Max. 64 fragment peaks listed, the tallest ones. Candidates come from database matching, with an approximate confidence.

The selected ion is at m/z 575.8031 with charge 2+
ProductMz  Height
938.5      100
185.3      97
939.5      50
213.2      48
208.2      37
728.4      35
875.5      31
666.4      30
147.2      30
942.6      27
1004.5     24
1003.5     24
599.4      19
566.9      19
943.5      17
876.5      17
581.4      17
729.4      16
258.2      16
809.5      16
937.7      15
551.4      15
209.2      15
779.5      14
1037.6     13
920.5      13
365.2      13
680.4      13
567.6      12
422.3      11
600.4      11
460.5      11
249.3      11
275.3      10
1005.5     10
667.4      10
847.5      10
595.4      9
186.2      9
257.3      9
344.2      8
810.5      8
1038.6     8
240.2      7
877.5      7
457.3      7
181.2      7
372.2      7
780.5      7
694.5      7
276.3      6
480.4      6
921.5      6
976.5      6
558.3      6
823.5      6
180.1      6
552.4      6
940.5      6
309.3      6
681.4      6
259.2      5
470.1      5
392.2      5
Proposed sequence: IVEEEEKFK
Reliability: strong, 95%
Calculated monoisotopic mass: 1149.5918 Da
Error: -0.1 ppm
Share of listed intensity explained: 49%
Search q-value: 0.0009
Order not fixed by the main ion series: K7-F8
Fragment ions:
147.2,y1
422.3,y3
551.4,y4
680.4,y5
809.5,y6
938.5,y7
1037.6,y8
213.2,b2
600.4,b5
729.4,b6
1004.5,b8
920.5,y7-H2O
185.3,a2
976.5,a8
566.9,parent-H2O^2
552.4,y4 isotope
681.4,y5 isotope
810.5,y6 isotope
939.5,y7 isotope
1005.5,b8 isotope
1038.6,y8 isotope

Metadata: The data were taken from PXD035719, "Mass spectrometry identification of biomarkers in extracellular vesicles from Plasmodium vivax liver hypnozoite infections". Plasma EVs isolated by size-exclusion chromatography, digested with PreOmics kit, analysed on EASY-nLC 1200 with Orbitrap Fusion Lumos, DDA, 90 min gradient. The sample: material: plasma extracellular vesicles. Proteins were subjected to digestion with trypsin. The measurements used Orbitrap Fusion Lumos as the mass spectrometer and HCD for fragmentation. Fragments were measured at unit resolution, so match them within 0.5 m/z.